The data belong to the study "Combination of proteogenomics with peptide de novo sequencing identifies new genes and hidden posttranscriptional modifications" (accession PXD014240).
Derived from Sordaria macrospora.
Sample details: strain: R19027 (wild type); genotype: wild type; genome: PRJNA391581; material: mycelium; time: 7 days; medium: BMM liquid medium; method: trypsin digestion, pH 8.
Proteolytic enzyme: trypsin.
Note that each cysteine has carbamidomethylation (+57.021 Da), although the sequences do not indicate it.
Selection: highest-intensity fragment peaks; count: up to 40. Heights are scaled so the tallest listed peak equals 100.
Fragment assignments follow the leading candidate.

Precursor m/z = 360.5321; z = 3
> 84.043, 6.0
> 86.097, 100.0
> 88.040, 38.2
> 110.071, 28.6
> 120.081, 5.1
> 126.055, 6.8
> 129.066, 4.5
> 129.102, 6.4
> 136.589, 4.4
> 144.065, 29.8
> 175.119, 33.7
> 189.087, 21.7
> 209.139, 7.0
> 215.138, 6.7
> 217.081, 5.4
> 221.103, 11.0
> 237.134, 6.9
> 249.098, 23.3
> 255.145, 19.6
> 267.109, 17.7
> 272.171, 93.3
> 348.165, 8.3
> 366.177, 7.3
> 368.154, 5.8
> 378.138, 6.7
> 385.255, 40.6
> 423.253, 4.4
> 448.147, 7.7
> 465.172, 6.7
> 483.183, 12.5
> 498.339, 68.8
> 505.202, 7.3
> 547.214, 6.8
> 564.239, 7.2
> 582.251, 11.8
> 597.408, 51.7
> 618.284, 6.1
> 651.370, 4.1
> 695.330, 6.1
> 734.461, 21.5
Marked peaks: [(175.12, "y_1"), (272.17, "y_2"), (136.59, "y_2(2+)"), (385.26, "y_3"), (498.34, "y_4"), (597.41, "y_5"), (734.46, "y_6"), (217.08, "b_2"), (483.18, "b_4"), (582.25, "b_5"), (695.33, "b_6"), (255.15, "y_2-17"), (423.25, "y_7-18(2+)"), (465.17, "b_4-18"), (564.24, "b_5-18"), (88.04, "a_1"), (189.09, "a_2"), (209.14, "internal HV-28"), (237.13, "internal HV"), (249.10, "internal EH-18"), (267.11, "internal EH"), (348.17, "internal EHV-18"), (366.18, "internal EHV"), (368.15, "internal TEH"), (84.04, "imm. E-18"), (86.10, "imm. L/I"), (110.07, "imm. H")]
Possible peptides: {"DTEHVLLPR": "very high, 99%"}
Formula: C47H78N14O15; Precursor mass error: -2.4 ppm; Bonds covered: 7 of 8; Protein match: Phospholipid/glycerol acyltransferase domain-containing protein (SMACR_05137, A0A8S8ZN09); Position in protein: 267-275; Taxon: Sordaria macrospora; Measured neutral mass: 1078.574 Da; Order not fixed by the main ion series: D1-T2